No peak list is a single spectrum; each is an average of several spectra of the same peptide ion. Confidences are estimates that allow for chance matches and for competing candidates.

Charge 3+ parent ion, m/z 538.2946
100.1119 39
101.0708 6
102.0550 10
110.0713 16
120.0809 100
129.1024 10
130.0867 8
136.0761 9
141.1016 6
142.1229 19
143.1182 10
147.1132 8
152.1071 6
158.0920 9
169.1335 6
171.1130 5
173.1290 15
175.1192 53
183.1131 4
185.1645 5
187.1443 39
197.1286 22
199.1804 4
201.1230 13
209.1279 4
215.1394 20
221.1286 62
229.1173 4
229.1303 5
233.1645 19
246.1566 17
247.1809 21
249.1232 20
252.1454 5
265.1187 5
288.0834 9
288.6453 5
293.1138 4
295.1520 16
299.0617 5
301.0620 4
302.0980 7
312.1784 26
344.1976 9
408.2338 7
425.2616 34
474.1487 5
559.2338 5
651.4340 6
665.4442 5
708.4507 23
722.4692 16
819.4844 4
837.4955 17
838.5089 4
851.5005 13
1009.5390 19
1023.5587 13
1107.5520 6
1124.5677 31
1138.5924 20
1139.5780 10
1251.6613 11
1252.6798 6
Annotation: 175.1192 -> y1 +R, 312.1784 -> y2 +H, 425.2616 -> y3 +L, 651.4340 -> y5 +IL, 708.4507 -> y6 +G, 837.4955 -> y7 +E, 1023.5587 -> y9 +GD[Methyl], 1138.5924 -> y10 +D, 1251.6613 -> y11 +I, 215.1394 -> b2 +IT, 158.0920 -> y1-NH3, 295.1520 -> y2-NH3, 408.2338 -> y3-NH3, 819.4844 -> y7-H2O, 197.1286 -> b2-H2O, 344.1976 -> b3-H2O, 187.1443 -> a2, 143.1182 -> int GI-CO, 171.1130 -> int GI, 201.1230 -> int ID-CO, 221.1286 -> int TF-CO, 229.1173 -> int ID, 249.1232 -> int TF, 302.0980 -> int DGD[Methyl], 102.0550 -> immonium E, 110.0713 -> immonium H, 120.0809 -> immonium F, 838.5089 -> y7 isotope, 1139.5780 -> y10 isotope, 1252.6798 -> y11 isotope
Top candidate: ITFIDGD[Methyl]EGILLHR, 50%; else ITFID[Methyl]GDEGILLHR, 45%; else ITFIDGDE[Methyl]GILLHR, 5%
Same sequence; the site is what is uncertain.
Protein's organism: Escherichia coli

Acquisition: The biological source of the sample is Escherichia coli. Tandem mass spectra were obtained by HCD.